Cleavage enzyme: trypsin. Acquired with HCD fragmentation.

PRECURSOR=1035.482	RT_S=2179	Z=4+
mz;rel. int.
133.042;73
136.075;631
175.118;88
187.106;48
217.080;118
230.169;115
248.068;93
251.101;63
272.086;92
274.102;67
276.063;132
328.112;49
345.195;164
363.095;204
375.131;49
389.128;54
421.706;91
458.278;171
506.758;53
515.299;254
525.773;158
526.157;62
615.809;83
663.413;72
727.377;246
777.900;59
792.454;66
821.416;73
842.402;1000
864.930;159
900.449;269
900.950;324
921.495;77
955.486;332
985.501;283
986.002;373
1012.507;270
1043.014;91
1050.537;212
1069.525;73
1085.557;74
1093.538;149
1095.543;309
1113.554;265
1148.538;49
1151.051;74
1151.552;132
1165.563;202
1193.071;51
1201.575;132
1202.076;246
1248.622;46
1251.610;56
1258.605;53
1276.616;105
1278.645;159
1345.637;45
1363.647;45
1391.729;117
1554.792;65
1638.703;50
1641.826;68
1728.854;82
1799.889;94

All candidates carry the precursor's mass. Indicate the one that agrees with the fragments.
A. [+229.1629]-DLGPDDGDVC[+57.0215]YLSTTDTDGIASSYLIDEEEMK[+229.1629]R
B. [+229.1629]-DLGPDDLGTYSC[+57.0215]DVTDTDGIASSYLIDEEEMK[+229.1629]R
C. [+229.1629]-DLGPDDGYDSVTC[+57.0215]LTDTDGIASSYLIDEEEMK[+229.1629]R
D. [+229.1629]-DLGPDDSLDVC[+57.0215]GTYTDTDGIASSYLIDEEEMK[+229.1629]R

The peptide is [+229.1629]-DLGPDDLGTYSC[+57.0215]DVTDTDGIASSYLIDEEEMK[+229.1629]R (B).

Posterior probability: 99%
Fragment assignments: C(cam) immonium at 133.04, Y immonium at 136.08, y1 at 175.12, internal TD at 217.08, tag ion at 230.17, internal SC[+57.0215] at 248.07, internal YS at 251.10, internal TDG at 274.10, internal C[+57.0215]D at 276.06, internal PDD at 328.11, b1 at 345.20, internal SC[+57.0215]D at 363.10, internal C[+57.0215]DV at 375.13, internal DTDG at 389.13, b2 at 458.28, b3 at 515.30, y6 2+ at 525.77, internal YSC[+57.0215]D at 526.16, y3 at 663.41, b5 at 727.38, y10 2+ at 777.90, y4 at 792.45, y11 2+ at 821.42, b6 at 842.40, y12 2+ at 864.93, y13 2+ at 900.45, y13 2+ M+1 at 900.95, y5 at 921.50, b7 at 955.49, y15 2+ at 985.50, y15 2+ M+1 at 986.00, b8 at 1012.51, y16 2+ at 1043.01, y6 at 1050.54, a9 at 1085.56, y17 2+ at 1093.54, b9-H2O at 1095.54, b9 at 1113.55, y7-NH3 at 1148.54, y18 2+ at 1151.05, y18 2+ M+1 at 1151.55, y7 at 1165.56, y19-NH3 2+ at 1193.07, y19 2+ at 1201.58, y19 2+ M+1 at 1202.08, a10 at 1248.62, b10-H2O at 1258.61, b10 at 1276.62, y8 at 1278.65, b11-H2O at 1345.64, b11 at 1363.65, y9 at 1391.73, y10 at 1554.79, b13 at 1638.70, y11 at 1641.83, y12 at 1728.85, y13 at 1799.89